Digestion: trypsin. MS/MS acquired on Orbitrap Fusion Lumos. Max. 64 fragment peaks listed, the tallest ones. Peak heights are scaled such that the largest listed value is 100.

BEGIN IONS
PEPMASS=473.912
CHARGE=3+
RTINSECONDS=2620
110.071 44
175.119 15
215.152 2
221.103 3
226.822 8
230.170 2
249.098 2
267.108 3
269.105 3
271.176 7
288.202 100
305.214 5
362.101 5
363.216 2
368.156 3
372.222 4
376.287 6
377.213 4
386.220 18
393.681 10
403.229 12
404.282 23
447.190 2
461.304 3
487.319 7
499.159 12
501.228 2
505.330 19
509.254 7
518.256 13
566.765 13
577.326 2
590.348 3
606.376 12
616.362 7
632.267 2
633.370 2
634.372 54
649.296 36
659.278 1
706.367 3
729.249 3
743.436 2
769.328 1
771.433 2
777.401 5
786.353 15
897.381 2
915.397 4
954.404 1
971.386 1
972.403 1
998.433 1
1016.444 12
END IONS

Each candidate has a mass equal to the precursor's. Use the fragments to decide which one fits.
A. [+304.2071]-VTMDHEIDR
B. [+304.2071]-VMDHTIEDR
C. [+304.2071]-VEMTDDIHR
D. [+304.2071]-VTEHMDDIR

Choice D, [+304.2071]-VTEHMDDIR. Matching the b and y ions to the spectrum gives 7 for A, 3 for B, 3 for C and 16 for D.

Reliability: 99%
Matched peaks: y1 (175.119), y2 (288.202), y3 (403.229), y4 (518.256), y5 (649.296), y6 (786.353), y6^2 (393.681), y7 (915.397), y8 (1016.444), b1 (404.282), b2 (505.330), b3 (634.372), b4 (771.433), b4^2 (386.220), b6^2 (509.254), b7^2 (566.765), y2-17 (271.176), y4-17 (501.228), y5-17 (632.267), y6-17 (769.328), y7-18 (897.381), y8-18 (998.433), b2-18 (487.319), b3-18 (616.362), b4-18^2 (377.213), a1 (376.287), a3 (606.376), a4 (743.436), internal EH-18 (249.098), internal EH (267.108), internal HM (269.105), internal MDD (362.101), internal TEH (368.156), internal HMDD (499.159), immonium H (110.071), intact tag (305.214)